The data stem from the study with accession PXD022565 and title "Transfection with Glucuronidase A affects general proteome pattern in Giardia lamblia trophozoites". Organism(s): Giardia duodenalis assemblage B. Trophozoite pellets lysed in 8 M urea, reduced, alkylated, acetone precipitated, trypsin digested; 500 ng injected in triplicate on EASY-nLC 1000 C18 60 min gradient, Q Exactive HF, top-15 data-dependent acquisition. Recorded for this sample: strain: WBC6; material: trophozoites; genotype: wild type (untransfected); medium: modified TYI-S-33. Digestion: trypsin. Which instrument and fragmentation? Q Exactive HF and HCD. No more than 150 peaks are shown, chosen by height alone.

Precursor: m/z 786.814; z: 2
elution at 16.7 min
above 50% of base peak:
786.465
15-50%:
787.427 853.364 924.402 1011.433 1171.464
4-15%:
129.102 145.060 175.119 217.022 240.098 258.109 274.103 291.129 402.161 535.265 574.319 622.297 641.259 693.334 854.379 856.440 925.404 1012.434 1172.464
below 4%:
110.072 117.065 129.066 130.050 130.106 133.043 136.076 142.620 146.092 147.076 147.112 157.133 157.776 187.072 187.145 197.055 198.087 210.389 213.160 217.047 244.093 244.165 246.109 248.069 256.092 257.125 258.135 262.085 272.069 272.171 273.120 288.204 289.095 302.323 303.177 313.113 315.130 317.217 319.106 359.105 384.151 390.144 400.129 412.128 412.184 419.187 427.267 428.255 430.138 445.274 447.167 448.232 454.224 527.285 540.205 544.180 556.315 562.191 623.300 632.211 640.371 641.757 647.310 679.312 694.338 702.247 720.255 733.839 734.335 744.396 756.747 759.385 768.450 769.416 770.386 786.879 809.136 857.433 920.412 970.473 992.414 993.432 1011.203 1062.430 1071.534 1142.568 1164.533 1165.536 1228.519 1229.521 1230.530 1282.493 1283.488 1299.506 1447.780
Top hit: SGEQC[Carbamidomethyl]SAC[Carbamidomethyl]ASSC[Carbamidomethyl]LR
Certainty: 0.99
Alternative assignments: none close
Modifications: carbamidomethylation on C5, carbamidomethylation on C8 and carbamidomethylation on C12
Chemical formula: C57H97N21O25S3
Matched intensity: 46%
Cleavages seen: 12 of 13
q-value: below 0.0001
Labelled peaks:
  175.119 y1 +R
  288.204 y2 +L
  448.232 y3 +C[Carbamidomethyl]
  535.265 y4 +S
  622.297 y5 +S
  693.334 y6 +A
  853.364 y7 +C[Carbamidomethyl]
  924.402 y8 +A
  1011.433 y9 +S
  1171.464 y10 +C[Carbamidomethyl]
  145.060 b2 +SG
  274.103 b3 +E
  402.161 b4 +Q
  562.191 b5 +C[Carbamidomethyl]
  720.255 b7 +SA
  993.432 y9-18
  1282.493 y11-17
  641.259 y11-18^2
  256.092 b3-18
  384.151 b4-18
  544.180 b5-18
  702.247 b7-18
  117.065 a2
  246.109 a3
  187.072 int GE
  240.098 int EQ-18
  248.069 int C[Carbamidomethyl]S
  258.109 int EQ
  289.095 int QC[Carbamidomethyl]
  315.130 int GEQ
  319.106 int C[Carbamidomethyl]SA
  390.144 int SAC[Carbamidomethyl]A
  447.167 int QC[Carbamidomethyl]SA
  133.043 imm(C(cam))
  623.300 y5 M+1
  641.757 y11-18^2 M+1
  694.338 y6 M+1
  925.404 y8 M+1
  1012.434 y9 M+1
  1172.464 y10 M+1
  1283.488 y11-17 M+1
Further peaks fit a co-eluting peptide: DQSVATNPPPSETTK [z=2] - y1 147.112, b2 244.093, y7 759.385, y8 856.440, y10 1071.534, y11 1142.568